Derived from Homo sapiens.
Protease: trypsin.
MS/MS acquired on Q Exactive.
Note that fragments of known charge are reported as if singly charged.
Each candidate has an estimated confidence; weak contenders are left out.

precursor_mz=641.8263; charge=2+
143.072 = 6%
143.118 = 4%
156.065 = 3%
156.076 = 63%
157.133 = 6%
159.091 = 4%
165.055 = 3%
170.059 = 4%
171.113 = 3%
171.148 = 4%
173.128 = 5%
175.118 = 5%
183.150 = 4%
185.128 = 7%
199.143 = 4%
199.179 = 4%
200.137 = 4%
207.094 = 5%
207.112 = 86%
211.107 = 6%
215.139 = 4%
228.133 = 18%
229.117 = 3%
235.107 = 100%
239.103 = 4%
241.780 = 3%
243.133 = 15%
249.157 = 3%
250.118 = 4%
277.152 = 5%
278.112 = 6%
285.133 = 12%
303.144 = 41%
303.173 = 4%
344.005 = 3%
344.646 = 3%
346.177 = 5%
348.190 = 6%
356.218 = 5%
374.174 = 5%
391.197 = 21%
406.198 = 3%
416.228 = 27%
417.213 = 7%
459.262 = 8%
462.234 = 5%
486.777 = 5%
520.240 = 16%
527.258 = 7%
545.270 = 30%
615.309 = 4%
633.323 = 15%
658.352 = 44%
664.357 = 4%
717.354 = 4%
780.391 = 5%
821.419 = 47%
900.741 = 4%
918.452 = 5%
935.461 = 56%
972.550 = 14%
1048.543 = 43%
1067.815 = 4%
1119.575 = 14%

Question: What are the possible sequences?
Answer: YALNYLELFH
How sure: confident

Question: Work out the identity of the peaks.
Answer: 235.107 b2; 207.112 a2; 156.076 y1; 935.461 y7; 821.419 y6; 658.352 y5; 1048.543 y8; 303.144 y2; 545.270 y4; 416.228 y3; 391.197 int LNY; 228.133 int LN; 520.240 int NYLE; 243.133 int LE; 1119.575 y9; 285.133 y2-H2O; 185.128 int AL; 527.258 y4-H2O; 278.112 int NY; 348.190 b3; 157.133 int AL-CO; 462.234 b4; 277.152 int YL; 356.218 int LEL; 250.118 int NY-CO; 200.137 int LN-CO; 215.139 int LE-CO; 406.198 int YLE; 249.157 int YL-CO

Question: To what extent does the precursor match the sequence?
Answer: Since the calculated m/z is 641.8270, the error works out to -1.0 ppm.

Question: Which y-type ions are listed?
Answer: y1, y2, y3, y4, y5, y6, y7, y8 and y9.